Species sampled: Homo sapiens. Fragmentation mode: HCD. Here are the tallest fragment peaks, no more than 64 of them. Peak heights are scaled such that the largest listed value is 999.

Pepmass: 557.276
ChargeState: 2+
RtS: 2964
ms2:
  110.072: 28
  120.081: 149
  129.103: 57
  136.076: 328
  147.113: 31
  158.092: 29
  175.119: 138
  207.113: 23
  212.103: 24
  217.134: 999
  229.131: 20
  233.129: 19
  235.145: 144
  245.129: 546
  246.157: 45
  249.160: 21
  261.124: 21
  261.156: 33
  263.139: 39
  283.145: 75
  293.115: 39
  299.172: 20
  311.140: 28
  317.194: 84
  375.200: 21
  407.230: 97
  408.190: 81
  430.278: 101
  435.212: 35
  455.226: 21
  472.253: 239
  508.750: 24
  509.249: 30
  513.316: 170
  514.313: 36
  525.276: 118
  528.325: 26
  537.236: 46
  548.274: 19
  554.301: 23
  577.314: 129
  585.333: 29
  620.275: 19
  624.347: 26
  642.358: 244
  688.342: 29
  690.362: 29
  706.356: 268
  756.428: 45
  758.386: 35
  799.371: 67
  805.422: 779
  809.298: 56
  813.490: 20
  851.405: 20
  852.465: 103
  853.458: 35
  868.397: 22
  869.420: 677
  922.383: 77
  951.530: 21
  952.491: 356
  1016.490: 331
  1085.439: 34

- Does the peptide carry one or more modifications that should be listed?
  Yes, the following: oxidation on M5.

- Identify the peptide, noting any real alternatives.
  PFYEM[+15.9949]LAAR
Confidence in the match: 0.99
Next best: none close

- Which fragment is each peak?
  120.081 → F immonium
136.076 → Y immonium
158.092 → y1-NH3
175.119 → y1
217.134 → a2
229.131 → y2-NH3
245.129 → b2
246.157 → y2
283.145 → FY-CO internal
293.115 → YE internal
311.140 → FY internal
317.194 → y3
408.190 → b3
430.278 → y4
435.212 → y7^2
508.750 → y8^2
509.249 → y8^2 M+1
513.316 → y5-CH4SO
525.276 → parent-CH4SO^2
537.236 → b4
548.274 → parent-H2O^2
577.314 → y5
620.275 → b5-CH4SO
642.358 → y6-CH4SO
688.342 → y6-H2O
706.356 → y6
805.422 → y7-CH4SO
851.405 → y7-H2O
868.397 → b7
869.420 → y7
952.491 → y8-CH4SO
1016.490 → y8

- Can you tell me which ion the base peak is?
  At m/z 217.134 the ion is a2, which denotes the first 2 residues (PF), charge 1+, minus CO.

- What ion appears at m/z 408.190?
  m/z 408.190 corresponds to b3, i.e. the first 3 residues (PFY), charge 1+.

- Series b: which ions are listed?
  b2, b3, b4 and b7.